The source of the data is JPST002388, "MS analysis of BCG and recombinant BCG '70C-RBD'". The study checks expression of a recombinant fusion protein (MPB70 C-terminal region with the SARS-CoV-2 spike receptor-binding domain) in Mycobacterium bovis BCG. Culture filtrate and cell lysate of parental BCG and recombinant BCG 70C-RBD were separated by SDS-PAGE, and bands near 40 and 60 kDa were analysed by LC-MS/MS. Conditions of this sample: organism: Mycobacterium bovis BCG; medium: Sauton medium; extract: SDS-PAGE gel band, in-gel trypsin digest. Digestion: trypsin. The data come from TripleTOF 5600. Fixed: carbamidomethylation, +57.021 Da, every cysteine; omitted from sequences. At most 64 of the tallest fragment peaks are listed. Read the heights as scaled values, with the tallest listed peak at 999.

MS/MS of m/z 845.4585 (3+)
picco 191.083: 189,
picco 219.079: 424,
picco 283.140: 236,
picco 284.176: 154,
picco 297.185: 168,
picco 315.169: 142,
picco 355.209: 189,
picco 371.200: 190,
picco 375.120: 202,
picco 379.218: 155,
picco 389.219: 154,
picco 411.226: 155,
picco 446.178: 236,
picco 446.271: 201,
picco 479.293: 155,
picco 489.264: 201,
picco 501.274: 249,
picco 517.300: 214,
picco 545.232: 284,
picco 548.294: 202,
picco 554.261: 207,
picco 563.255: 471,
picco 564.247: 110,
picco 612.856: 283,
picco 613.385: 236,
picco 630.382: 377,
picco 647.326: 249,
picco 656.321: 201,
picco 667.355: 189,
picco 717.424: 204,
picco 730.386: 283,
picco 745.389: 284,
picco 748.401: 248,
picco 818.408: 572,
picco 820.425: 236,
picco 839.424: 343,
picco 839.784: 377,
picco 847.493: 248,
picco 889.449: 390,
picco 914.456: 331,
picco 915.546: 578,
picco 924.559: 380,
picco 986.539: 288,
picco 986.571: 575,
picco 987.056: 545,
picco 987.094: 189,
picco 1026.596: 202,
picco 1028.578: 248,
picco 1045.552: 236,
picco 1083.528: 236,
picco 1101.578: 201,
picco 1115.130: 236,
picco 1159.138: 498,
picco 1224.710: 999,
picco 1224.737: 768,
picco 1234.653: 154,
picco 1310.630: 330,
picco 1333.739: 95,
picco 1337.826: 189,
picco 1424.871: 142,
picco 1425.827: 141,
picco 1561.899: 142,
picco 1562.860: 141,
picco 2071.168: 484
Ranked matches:
1. M[Oxidation]ASSAVPEALHSIPVIAVDIAAVTR, 99%
Mods: oxidation on M1
Calculated mass: 2533.3574 Da
Mass error: -1.5 ppm
Matched intensity: 46%
Bonds covered: 13 of 24
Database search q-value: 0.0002
Order not fixed by the main ion series: M1-A2, S4-A5, P7-L10, P14-V15, A17-D19, A22-R25
Peaks accounted for: 1224.74 = y12, 915.55 = y9, 986.57 = y19 2+, 987.06 = y19 2+ iso1, 2071.17 = y20, 563.26 = b6, 219.08 = b2, 630.38 = y6, 839.78 = prec-NH3 3+, 839.42 = prec-H2O 3+, 1310.63 = b13, 545.23 = b6-H2O, 612.86 = y12 2+, 1028.58 = y10, 446.18 = b5-H2O, 613.39 = y6-NH3, 1115.13 = y22 2+, 517.30 = y5, 375.12 = b4-H2O, 446.27 = y4, 191.08 = a2, 1337.83 = y13, 411.23 = internal-PEAL, 1424.87 = y14, 1561.90 = y15